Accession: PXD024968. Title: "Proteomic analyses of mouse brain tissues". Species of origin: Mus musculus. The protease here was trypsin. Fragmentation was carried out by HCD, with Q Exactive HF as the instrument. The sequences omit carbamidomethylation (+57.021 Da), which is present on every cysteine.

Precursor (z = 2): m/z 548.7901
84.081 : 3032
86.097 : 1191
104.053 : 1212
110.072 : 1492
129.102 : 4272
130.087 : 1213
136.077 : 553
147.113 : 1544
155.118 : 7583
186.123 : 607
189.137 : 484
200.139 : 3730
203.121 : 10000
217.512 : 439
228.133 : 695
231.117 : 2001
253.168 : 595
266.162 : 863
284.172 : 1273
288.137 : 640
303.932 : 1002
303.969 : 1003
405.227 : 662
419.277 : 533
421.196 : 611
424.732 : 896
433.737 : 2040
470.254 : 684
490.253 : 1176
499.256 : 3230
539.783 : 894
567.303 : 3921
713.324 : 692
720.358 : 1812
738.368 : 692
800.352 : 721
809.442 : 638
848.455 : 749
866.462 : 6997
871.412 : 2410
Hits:
  VMGGGKPWHK 99%
Modified residues: none; Molecular formula: C50H77N15O11S; Theoretical neutral mass: 1095.5648 Da; Precursor error: +0.8 ppm; Matched intensity: 64%; From protein: Cysteine and glycine-rich protein 3 (Csrp3, P50462); Residues: 133-142; Order not fixed by the main ion series: G4-K6
Interpreted peaks: {"imm K-NH3": 84.081, "imm M": 104.053, "imm H": 110.072, "y1-H2O": 129.102, "y1-NH3": 130.087, "y1": 147.113, "int GK": 186.123, "a2": 203.121, "b2": 231.117, "y2-H2O": 266.162, "y2": 284.172, "b3": 288.137, "y7++": 405.227, "int PWH": 421.196, "y8++": 433.737, "y3": 470.254, "y9++": 499.256, "prec-H2O++": 539.783, "y4": 567.303, "y7": 809.442, "y8": 866.462}